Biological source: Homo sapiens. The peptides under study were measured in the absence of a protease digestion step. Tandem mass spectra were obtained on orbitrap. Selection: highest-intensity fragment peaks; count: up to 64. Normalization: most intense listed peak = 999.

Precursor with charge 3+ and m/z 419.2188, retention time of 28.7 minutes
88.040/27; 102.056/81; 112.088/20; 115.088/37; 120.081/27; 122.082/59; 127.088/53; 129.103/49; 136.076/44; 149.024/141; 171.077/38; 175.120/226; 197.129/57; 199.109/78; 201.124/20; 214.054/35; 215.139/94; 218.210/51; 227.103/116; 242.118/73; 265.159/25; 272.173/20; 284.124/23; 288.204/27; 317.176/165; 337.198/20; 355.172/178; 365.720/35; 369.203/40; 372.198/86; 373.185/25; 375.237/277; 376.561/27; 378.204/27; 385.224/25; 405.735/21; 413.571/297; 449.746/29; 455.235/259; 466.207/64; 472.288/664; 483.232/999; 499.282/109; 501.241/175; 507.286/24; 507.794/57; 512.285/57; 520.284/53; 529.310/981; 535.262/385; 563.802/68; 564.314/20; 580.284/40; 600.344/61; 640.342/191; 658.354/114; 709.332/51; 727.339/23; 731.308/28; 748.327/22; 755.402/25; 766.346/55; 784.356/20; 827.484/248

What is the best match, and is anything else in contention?
ESRQPEGPSLR (secure)

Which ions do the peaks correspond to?
102.06: a1+, 112.09: imm(R-NH3), 175.12: y1+, 199.11: internal PE-CO, 201.12: internal SL, 227.10: internal PE, 242.12: b4-H2O++, 265.16: y5++, 284.12: internal PEG, 288.20: y2+, 355.17: b3-H2O+, 369.20: y7-H2O++, 372.20: internal SRQ, 373.19: b3+, 375.24: y3+, 378.20: y7++, 472.29: y4+, 483.23: b4-H2O+, 501.24: b4+, 512.29: y5-NH3+, 520.28: y9++, 529.31: y5+, 563.80: y10++, 580.28: b5-H2O+, 640.34: y6-H2O+, 658.35: y6+, 709.33: b6-H2O+, 727.34: b6+, 755.40: y7+, 766.35: b7-H2O+, 784.36: b7+

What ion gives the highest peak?
The ion b4-H2O+ accounts for m/z 483.232: the first 4 residues (ESRQ), charge 1+ after loss of water.

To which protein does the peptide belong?
AP-5 complex subunit zeta-1 (AP5Z1, O43299), residues 141 to 151.